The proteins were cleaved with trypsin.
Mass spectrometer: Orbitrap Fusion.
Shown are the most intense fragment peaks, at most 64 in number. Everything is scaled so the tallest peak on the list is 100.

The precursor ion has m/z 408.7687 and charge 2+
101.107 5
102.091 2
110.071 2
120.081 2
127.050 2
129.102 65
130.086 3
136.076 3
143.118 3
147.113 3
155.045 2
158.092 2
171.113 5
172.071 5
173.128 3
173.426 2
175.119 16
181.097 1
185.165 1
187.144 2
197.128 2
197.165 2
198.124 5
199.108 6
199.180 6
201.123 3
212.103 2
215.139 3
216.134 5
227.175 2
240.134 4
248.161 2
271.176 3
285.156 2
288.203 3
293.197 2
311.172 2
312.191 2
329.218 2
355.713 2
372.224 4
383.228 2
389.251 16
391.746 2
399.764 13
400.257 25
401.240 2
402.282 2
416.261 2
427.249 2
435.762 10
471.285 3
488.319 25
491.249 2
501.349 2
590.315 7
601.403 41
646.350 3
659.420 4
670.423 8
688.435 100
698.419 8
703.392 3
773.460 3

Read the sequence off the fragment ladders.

The precursor has m/z 408.7687 and charge 2+, which gives a neutral mass of 815.523 Da.

y series, read from the C-terminus, starting from water plus a proton (19.018):
y1 175.119: +156.101 = R
y2 288.203: +113.084 = L/I
y3 389.251: +101.048 = T
y4 488.319: +99.068 = V
y5 601.403: +113.084 = L/I
y6 688.435: +87.032 = S
From: last y ion; to: whole peptide (MH+); difference: 128.10 = K

Beginning at a proton (1.007), read the b ions from the N-terminus:
b2 216.134: +215.127 = a mass that would fit K + S
b3 329.218: +113.084 = L/I

Peptide match KSLVTIR; calc. mass 815.523 Da. Telling L from I takes more than these masses.

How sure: 99%
What each peak is: 101.107 a1+, 158.092 y1-NH3+, 173.128 int. SL-CO, 175.119 y1+, 187.144 int. TI-CO, 197.128 int. TI-H2O, 198.124 b2-H2O+, 199.108 b2-NH3+, 201.123 int. SL, 215.139 int. TI, 216.134 b2+, 271.176 y2-NH3+, 288.203 y2+, 312.191 b3-NH3+, 329.218 b3+, 372.224 y3-NH3+, 389.251 y3+, 399.764 precursor-H2O++, 400.257 precursor-NH3++, 401.240 int. SLVT, 488.319 y4+, 601.403 y5+, 670.423 y6-H2O+, 688.435 y6+